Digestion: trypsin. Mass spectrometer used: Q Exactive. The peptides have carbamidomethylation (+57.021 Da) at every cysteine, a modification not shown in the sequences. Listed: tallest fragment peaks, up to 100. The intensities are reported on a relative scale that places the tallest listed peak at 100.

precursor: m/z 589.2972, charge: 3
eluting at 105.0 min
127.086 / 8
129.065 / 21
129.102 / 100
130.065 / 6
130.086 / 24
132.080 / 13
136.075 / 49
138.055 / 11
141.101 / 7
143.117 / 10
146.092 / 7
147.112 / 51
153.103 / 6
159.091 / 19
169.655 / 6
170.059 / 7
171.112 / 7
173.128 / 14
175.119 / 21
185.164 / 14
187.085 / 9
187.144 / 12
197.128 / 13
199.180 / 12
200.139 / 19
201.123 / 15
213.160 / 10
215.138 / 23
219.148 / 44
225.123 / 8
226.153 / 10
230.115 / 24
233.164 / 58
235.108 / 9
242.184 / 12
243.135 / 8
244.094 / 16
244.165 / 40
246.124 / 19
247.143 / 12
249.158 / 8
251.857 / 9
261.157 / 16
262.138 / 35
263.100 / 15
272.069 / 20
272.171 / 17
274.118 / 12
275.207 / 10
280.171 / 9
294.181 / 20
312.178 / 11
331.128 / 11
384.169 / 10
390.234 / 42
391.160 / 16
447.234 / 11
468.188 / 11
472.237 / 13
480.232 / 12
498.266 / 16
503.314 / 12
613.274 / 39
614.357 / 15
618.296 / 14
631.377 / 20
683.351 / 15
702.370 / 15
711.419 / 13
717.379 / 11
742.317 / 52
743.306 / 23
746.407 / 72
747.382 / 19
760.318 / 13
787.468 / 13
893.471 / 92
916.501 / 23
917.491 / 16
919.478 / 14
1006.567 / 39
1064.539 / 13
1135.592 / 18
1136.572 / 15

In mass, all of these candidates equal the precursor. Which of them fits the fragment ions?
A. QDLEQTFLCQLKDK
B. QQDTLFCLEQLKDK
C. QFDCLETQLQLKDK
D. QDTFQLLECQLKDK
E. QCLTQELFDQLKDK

Option: E; peptide: QCLTQELFDQLKDK.

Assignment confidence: confident, 99%
Fragment annotation: y1-H2O 129.102, y1-NH3 130.086, y1 147.112, y2 262.138, b2-NH3 272.069, b3-H2O 384.169, y3 390.234, internal-FDQ 391.160, y7++ 447.234, internal-LTQE 472.237, y4 503.314, b5-H2O 613.274, y5-NH3 614.357, y5 631.377, b6-H2O 742.317, b6-NH3 743.306, y6 746.407, b6 760.318, y7 893.471, y8 1006.567, y9 1135.592